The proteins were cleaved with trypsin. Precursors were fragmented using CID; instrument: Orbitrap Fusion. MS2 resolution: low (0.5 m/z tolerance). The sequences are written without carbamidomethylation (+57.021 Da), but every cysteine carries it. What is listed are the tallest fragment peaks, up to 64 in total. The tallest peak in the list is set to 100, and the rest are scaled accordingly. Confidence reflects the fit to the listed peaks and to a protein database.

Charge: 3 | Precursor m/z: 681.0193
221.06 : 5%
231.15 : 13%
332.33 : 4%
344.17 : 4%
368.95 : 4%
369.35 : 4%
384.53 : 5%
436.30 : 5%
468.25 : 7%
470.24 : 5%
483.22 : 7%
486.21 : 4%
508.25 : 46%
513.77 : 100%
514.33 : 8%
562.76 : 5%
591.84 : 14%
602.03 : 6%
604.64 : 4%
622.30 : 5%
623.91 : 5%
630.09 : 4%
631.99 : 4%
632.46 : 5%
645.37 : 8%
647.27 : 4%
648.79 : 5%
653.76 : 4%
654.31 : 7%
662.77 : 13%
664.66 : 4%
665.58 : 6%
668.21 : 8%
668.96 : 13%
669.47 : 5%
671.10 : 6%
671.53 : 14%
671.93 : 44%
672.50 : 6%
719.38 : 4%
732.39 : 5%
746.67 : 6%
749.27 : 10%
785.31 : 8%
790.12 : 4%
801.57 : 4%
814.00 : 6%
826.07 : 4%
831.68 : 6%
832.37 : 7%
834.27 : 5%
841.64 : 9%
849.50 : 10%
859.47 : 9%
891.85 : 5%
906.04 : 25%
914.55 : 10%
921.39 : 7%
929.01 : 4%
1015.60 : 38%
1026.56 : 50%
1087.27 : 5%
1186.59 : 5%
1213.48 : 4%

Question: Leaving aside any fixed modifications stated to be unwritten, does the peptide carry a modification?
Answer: Modifications to report: none.

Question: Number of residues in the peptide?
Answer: Its length is 18 residues.

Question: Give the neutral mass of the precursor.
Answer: Using (m/z − 1.00728) × 3, the mass is 2040.036 Da.

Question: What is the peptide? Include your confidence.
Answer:
* TELAEMALRPPPADFVQR (very strong, 99%)

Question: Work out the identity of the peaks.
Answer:
- 513.77: y9²⁺
- 1026.56: y9
- 508.25: b9²⁺
- 1015.60: b9
- 906.04: y16²⁺
- 591.84: y10²⁺
- 231.15: b2
- 849.50: y15²⁺
- 749.27: y13²⁺
- 859.47: b8
- 814.00: y14²⁺
- 344.17: b3

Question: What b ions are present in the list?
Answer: b2, b3, b8 and b9.

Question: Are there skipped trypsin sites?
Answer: Missed sites: 0.

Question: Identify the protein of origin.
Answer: Uncharacterized protein (AB1Y20_012737, A0AB34ILH2), residues 5556 to 5573.

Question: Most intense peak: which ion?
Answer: That peak, m/z 513.77, is y9²⁺: the last 9 residues (PPPADFVQR), charge 2+.